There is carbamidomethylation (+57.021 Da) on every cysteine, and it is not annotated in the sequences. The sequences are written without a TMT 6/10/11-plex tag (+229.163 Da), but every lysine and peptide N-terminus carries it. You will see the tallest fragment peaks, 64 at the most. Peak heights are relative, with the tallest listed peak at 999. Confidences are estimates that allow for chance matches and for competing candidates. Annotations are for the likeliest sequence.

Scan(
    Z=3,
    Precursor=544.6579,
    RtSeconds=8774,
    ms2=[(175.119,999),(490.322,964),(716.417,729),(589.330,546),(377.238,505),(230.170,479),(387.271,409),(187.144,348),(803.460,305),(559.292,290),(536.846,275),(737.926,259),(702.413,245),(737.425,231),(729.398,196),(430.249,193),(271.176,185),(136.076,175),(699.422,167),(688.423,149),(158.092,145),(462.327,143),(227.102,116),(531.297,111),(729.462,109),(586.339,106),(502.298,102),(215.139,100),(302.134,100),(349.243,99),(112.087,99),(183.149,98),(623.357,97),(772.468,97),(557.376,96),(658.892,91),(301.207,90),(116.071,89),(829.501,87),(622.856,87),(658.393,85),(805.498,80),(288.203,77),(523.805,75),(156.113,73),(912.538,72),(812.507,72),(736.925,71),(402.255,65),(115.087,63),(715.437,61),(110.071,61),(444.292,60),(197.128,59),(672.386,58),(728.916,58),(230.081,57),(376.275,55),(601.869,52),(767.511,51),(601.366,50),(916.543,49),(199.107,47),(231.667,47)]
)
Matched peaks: 175.119: y1, 288.203: y2, 387.271: y3, 502.298: y4, 589.330: y5, 702.413: y6, 803.460: y7, 916.543: y8, 377.238: b1, 490.322: b2, 716.417: b4, 829.501: b5, 158.092: y1-NH3, 271.176: y2-NH3, 912.538: b6-H2O, 349.243: a1, 462.327: a2, 688.423: a4, 187.144: internal IT-CO, 197.128: internal IT-H2O, 199.107: internal PE-CO, 215.139: internal IT, 227.102: internal PE, 302.134: internal SDV, 112.087: imm(R-NH3), 230.170: cleaved tag
Candidate: FIPEITISDVLR (confidence 0.99)
Elemental formula: C73[13C]4H127N16[15N]O21
Calculated mass: 1630.9497 Da
Precursor error: +1.3 ppm
Cleavages seen: 10 of 11

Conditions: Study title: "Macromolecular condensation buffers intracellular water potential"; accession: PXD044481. The sample comes from Mus musculus. Protease: trypsin. Instrument and fragmentation method: Q Exactive, HCD.